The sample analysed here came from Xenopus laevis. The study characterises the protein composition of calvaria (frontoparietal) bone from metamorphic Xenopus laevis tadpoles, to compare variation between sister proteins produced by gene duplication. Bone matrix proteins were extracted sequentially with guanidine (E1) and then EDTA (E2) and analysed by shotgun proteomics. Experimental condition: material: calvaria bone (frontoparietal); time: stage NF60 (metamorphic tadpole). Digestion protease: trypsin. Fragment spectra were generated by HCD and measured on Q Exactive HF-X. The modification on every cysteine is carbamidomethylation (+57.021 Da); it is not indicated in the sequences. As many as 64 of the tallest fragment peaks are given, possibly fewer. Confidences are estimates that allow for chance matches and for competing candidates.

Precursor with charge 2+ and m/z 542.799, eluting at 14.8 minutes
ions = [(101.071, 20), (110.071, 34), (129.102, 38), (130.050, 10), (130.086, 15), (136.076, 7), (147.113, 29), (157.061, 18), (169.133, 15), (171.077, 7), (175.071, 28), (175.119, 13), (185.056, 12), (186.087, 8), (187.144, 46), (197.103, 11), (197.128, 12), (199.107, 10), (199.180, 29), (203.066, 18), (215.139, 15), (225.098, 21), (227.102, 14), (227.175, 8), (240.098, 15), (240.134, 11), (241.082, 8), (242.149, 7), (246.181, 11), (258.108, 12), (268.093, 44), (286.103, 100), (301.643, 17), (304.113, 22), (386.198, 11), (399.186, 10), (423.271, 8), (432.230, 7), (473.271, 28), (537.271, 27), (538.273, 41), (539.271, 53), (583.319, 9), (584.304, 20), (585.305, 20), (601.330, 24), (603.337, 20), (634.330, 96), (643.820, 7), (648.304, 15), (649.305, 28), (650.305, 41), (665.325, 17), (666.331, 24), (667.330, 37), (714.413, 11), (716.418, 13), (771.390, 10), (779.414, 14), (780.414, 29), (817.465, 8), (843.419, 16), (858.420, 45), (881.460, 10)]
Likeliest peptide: IISHPAYQR
Posterior probability: 0.95
Lower-ranked matches: none close
Modified residues: none
Molecular formula: C49H77N15O13
Calculated monoisotopic mass: 1083.5825 Da
Intensity explained: 20%
Measured neutral mass: 1083.583 Da
Peak identities:
y5+: 634.330
y7+: 858.420
imm. H: 110.071
a2+: 199.180
imm. Q: 101.071
y1+: 175.119
y6++: 386.198
y6+: 771.390
b2+: 227.175
imm. Y: 136.076